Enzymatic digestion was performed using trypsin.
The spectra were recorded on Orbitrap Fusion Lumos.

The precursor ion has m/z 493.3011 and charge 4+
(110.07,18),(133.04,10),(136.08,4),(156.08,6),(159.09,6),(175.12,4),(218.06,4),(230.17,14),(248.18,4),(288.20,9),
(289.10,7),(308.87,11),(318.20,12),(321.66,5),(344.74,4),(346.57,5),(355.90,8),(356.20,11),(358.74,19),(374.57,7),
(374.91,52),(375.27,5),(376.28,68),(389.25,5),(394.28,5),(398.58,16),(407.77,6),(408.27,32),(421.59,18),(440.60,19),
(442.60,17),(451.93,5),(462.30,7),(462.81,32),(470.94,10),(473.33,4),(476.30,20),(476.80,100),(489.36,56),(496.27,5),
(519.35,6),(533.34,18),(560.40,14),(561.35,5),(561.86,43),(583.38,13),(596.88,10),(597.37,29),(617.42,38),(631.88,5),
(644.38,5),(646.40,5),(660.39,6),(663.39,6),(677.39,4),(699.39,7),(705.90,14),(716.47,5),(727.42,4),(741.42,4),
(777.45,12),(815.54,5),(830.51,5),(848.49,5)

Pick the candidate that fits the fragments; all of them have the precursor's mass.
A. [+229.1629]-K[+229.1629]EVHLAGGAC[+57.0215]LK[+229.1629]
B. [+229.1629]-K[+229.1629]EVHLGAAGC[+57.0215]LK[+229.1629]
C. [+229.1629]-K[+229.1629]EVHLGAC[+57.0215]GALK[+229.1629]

Best fit: C

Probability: 99%
Peak labels: 476.80 = b4^2; 376.28 = y1; 489.36 = y2; 374.91 = b6^3; 561.86 = b6^2; 617.42 = y4; 408.27 = b3^2; 597.37 = b7^2; 358.74 = b2^2; 110.07 = imm(H); 533.34 = b5^2; 398.58 = b7^3; 230.17 = tag ion; 705.90 = b9^2; 560.40 = y3; 318.20 = b4^3; 777.45 = y5; 133.04 = imm(C(cam)); 470.94 = b9^3; 355.90 = b5^3; 289.10 = internal GAC[+57.0215]; 815.54 = b3; 451.93 = b8^3; 716.47 = b2; 848.49 = y6; 218.06 = internal C[+57.0215]G; 677.39 = b8^2; 741.42 = b10^2